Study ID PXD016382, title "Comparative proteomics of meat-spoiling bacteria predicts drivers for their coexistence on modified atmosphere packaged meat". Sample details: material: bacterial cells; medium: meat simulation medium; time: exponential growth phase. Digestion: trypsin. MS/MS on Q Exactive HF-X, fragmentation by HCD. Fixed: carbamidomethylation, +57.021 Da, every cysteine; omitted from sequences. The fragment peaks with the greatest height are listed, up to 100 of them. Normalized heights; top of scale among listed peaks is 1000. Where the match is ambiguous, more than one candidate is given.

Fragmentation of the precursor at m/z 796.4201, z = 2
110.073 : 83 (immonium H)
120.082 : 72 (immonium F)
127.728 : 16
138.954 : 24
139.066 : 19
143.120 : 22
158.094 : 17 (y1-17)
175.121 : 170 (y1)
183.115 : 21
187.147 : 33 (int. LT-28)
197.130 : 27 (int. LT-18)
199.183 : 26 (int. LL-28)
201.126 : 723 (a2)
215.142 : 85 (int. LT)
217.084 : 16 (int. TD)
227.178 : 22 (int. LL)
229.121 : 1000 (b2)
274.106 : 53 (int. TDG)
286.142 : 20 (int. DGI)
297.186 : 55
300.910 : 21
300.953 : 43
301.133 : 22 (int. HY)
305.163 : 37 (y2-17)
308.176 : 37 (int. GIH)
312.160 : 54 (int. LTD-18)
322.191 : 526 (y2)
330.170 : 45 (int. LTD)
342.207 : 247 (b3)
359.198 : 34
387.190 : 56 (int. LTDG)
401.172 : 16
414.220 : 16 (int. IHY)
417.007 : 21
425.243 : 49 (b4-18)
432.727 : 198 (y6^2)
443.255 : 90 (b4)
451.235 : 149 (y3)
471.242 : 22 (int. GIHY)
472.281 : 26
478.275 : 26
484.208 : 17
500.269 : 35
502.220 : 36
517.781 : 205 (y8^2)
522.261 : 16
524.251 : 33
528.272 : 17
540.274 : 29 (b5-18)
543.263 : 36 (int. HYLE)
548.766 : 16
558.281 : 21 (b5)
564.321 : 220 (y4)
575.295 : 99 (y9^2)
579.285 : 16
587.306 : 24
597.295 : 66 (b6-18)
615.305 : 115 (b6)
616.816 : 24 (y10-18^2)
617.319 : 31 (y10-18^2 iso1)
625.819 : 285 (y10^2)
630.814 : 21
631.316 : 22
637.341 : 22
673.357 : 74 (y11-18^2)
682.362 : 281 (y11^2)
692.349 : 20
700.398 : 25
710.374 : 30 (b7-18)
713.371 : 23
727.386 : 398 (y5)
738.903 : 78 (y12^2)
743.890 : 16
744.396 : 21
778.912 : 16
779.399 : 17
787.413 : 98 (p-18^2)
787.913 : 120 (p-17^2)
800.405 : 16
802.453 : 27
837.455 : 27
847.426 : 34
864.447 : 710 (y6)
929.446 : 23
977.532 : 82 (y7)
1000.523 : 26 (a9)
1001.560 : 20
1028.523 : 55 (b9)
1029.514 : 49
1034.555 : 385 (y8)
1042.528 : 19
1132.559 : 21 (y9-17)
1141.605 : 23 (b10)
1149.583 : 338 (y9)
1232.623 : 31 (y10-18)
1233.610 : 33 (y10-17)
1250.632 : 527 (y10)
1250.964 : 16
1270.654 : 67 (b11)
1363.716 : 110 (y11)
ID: DLLTDGIHYLEFR, secure, 99%
Modifications: none
Elemental formula: C73H110N18O22
Backbone bonds with an ion: 12 of 12
Neutral mass: 1590.826 Da
Order not shown by the fragments: none